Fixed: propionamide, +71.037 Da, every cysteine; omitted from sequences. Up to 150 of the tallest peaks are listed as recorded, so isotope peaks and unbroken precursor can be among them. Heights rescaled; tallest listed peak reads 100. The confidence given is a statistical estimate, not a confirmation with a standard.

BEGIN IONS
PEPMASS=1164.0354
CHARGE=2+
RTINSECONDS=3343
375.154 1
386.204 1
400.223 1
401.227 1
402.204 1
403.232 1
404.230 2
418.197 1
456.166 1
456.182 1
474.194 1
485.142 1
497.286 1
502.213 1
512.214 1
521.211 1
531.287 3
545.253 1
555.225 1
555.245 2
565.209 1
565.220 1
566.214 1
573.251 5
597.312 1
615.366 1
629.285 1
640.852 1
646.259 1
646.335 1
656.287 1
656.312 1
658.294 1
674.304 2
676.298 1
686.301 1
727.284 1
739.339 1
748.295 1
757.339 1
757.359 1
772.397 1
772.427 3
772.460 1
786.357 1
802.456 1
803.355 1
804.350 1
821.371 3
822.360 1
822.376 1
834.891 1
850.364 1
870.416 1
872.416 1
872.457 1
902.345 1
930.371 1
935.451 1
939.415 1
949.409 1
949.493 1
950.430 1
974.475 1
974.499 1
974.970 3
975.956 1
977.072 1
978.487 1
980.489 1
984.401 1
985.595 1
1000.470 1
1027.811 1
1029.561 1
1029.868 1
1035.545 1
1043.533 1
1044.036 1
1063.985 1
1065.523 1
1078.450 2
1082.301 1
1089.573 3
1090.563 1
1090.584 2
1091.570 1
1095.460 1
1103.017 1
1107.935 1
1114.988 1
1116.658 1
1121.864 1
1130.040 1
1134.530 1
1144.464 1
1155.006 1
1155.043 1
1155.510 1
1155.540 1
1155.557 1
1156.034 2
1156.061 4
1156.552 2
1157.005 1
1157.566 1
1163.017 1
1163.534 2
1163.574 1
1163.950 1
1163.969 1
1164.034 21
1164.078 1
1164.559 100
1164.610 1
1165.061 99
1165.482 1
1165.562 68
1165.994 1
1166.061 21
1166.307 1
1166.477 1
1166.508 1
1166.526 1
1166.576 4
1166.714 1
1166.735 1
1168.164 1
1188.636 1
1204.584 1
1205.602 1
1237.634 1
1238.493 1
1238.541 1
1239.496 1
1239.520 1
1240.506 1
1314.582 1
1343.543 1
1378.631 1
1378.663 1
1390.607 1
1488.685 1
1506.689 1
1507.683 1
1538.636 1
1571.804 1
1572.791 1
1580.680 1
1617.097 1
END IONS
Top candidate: EAGDTVTFQCDPGYQLQGQAK (prob. 99%)
Modifications: only the fixed ones; Formula: C99H151N27O36S; Monoisotopic mass: 2326.0536 Da; Matched intensity: 13%; Protein match: CUB and sushi domain-containing protein 1 (CSMD1, Q96PZ7); Species: Homo sapiens; Neutral mass: 2326.056 Da
Fragment matches: 1164.034 = precursor++ | 573.251 = b6+ | 531.287 = y5+ | 1089.573 = y10+ | 821.371 = b8+ | 772.427 = y7+ | 674.304 = b7+ | 1090.584 = y10+ isotope | 555.245 = b6-H2O+ | 1155.510 = precursor-NH3++ | 403.232 = y4+ | 803.355 = b8-H2O+ | 1378.631 = y12+ | 1506.689 = y13+ | 822.376 = b8+ isotope | 1238.493 = b11+ | 656.287 = b7-H2O+ | 1063.985 = y19++ | 949.409 = b9+ | 1239.496 = b11+ isotope | 386.204 = y4-NH3+ | 1155.006 = precursor-H2O++ | 1488.685 = y13-H2O+ | 1240.506 = b11+ 2nd isotope | 1204.584 = y11+ | 1507.683 = y13+ isotope | 1538.636 = b14-NH3+ | 545.253 = a6+ | 456.166 = b5-H2O+ | 565.209 = internal FQCD

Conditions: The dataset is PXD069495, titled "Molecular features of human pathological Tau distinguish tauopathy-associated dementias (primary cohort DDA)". Organism: Homo sapiens. Digestion of the proteins employed trypsin. Instrument = timsTOF Pro.